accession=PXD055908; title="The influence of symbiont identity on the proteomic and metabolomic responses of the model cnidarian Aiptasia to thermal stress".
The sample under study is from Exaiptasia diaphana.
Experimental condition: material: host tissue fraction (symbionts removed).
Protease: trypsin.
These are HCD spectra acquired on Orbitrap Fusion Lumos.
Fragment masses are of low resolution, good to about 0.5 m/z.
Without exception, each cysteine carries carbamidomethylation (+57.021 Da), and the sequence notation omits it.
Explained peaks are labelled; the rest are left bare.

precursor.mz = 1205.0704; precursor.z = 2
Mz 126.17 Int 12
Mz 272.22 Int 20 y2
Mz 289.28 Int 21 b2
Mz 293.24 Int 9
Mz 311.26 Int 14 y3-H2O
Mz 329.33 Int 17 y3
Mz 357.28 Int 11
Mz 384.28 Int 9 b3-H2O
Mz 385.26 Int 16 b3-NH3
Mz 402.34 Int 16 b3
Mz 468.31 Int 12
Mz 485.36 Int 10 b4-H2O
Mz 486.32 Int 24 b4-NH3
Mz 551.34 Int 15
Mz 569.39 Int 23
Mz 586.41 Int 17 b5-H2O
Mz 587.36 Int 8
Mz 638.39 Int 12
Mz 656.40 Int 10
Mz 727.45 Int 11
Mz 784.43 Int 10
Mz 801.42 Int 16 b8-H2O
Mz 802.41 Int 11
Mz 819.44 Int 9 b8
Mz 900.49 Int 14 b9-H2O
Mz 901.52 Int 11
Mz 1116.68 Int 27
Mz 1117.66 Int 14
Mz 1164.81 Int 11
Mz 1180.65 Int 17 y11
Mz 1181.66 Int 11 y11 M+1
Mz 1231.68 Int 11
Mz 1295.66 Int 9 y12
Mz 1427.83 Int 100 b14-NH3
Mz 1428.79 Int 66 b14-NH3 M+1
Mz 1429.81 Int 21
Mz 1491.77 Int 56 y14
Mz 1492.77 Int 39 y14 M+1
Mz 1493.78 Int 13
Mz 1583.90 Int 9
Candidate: QCLTTSAGVPVDTNTSTM[Oxidation]TVGPR (0.90)
Mass error: -2.0 ppm; Bond coverage: 8 of 22; Order taken from the database: Q1-C2, T4-G8, P10-V11, T13-V20, P22-R23